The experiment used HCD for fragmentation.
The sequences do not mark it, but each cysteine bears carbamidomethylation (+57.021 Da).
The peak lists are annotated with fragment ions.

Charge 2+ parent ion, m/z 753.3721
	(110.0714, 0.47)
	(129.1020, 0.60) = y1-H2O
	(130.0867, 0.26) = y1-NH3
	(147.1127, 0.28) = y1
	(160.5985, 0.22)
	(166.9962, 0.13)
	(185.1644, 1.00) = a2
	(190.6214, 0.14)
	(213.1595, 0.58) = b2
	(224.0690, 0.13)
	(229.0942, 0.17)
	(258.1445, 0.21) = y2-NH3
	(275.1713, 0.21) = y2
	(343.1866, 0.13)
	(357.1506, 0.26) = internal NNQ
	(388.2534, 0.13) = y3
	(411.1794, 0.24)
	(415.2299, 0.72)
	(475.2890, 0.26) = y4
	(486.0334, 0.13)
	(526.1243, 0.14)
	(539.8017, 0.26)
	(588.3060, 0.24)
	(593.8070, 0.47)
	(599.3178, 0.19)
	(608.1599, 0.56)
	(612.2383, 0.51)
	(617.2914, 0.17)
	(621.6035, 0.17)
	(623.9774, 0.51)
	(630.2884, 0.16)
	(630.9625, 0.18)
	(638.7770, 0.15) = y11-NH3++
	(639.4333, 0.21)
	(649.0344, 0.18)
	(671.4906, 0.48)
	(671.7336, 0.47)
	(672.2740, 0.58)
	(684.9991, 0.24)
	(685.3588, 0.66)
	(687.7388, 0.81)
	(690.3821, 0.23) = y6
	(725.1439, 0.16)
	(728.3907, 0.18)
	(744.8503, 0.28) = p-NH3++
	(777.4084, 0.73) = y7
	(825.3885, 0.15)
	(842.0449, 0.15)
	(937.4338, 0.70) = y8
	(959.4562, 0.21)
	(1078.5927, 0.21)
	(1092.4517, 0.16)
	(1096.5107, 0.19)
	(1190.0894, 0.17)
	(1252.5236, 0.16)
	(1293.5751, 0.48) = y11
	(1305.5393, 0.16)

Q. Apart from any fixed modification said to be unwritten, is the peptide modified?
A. None to report.

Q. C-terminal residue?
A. That is lysine (K).

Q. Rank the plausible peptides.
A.
1) IVNNQCSTNSLQK	0.99

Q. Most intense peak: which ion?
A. Identity of m/z 185.1644: a2 - the first 2 residues (IV), charge 1+, minus CO.